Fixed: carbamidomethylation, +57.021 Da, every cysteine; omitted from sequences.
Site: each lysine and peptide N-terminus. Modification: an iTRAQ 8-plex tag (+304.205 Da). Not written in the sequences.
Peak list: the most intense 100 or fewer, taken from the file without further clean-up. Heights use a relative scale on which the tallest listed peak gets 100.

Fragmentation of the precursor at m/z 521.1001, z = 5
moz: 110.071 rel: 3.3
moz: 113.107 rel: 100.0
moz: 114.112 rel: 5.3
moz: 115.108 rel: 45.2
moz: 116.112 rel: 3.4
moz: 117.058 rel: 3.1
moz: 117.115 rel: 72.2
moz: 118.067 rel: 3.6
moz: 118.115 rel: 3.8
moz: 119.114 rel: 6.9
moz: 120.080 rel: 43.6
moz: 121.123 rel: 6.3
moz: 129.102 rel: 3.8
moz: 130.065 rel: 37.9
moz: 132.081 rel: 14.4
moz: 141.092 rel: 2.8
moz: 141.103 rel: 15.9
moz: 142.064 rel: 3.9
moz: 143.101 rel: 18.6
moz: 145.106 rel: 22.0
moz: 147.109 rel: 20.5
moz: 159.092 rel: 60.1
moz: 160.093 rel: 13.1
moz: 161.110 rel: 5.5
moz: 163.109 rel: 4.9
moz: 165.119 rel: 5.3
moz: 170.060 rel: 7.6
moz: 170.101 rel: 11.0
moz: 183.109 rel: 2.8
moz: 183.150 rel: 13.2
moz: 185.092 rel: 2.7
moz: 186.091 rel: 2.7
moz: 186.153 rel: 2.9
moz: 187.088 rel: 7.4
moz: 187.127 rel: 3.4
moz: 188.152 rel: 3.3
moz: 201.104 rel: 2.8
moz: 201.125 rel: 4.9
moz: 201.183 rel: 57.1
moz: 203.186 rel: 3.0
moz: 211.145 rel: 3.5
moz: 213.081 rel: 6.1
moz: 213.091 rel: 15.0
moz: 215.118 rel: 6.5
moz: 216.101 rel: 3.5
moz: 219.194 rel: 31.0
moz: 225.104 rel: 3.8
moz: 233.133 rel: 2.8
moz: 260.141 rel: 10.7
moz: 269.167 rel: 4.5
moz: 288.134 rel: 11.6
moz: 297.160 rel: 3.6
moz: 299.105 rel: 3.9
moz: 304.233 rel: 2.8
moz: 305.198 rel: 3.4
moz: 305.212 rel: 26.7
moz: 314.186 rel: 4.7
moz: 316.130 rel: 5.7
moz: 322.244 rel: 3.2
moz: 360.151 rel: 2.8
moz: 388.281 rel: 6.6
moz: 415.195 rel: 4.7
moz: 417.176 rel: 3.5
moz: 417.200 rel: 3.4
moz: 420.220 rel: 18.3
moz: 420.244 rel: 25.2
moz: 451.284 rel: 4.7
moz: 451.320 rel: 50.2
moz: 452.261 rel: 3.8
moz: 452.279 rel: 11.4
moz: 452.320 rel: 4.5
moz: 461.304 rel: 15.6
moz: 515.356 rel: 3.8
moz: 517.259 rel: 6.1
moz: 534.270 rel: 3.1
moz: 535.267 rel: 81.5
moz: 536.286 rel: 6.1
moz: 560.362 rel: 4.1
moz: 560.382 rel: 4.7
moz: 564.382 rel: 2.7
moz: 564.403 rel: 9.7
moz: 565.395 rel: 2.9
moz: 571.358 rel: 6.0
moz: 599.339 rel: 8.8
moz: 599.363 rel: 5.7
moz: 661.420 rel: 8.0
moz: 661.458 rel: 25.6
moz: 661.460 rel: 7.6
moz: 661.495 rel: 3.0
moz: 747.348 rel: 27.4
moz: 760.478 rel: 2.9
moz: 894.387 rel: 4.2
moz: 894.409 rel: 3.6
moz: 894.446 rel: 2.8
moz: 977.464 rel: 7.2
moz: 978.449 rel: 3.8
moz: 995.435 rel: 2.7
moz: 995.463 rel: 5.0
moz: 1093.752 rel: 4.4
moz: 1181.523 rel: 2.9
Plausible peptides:
1) DDPDFTWEVVKPLK (0.99)
Modified residues: only the fixed ones
Chemical formula: C100[13C]21H189N26[15N]3O33
Theoretical neutral mass: 2600.4618 Da
Bonds covered: 10 of 13
Protein match: S-adenosylmethionine synthase 1 (SAM1, Q0DKY4)
Residues: 377-390
Species: Oryza sativa
Precursor neutral mass: 2600.464 Da
Ions assigned: 451.320 = y1; 564.403 = y2; 661.458 = y3; 1093.752 = y4; 420.244 = b1; 535.267 = b2; 747.348 = b4; 894.409 = b5; 995.463 = b6; 1181.523 = b7; 517.259 = b2-H2O; 977.464 = b6-H2O; 415.195 = int WEV; 417.176 = int TWE; 159.092 = immonium W; 305.212 = tag ion; 113.107 = reporter ion; 114.112 = reporter ion; 115.108 = reporter ion; 116.112 = reporter ion; 117.115 = reporter ion; 118.115 = reporter ion; 119.114 = reporter ion; 160.093 = immonium W 13C; 452.320 = y1 13C

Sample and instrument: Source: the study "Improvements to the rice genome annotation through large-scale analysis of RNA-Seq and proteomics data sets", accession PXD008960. Biological source: Oryza sativa. Cleaved with trypsin.